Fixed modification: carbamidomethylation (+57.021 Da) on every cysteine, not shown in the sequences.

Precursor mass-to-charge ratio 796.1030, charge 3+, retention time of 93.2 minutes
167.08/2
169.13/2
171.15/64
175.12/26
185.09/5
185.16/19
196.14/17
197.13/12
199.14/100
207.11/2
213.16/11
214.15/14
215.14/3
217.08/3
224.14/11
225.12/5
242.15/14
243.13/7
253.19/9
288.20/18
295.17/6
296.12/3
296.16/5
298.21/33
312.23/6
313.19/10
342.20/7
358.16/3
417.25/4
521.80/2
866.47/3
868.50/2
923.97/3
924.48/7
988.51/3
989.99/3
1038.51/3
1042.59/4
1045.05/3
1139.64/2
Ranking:
- VVVLEDTSTTGQSALAAVEALRR (confidence 90%)
Mass error: +0.3 ppm | Backbone bonds with an ion: 5 of 22 | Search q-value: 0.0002
Assignments: y1 at 175.12 | y17++ at 866.47 | y19++ at 988.51 | y20++ at 1045.05 | b2 at 199.14 | b3 at 298.21 | y8-NH3 at 868.50 | a2 at 171.15 | int. VL-CO at 185.16 | int. VL at 213.16 | int. LE-CO at 215.14 | int. DT at 217.08 | int. LE-H2O at 225.12 | int. AAV at 242.15 | int. LE at 243.13 | int. VVL at 312.23 | int. VLE at 342.20 | int. LED at 358.16

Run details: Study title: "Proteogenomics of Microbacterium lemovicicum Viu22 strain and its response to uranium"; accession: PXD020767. The sample under study is from Microbacterium sp. LEw-1055. Conditions of this sample: strain: Viu22. Digestion: trypsin. The data come from Q Exactive HF.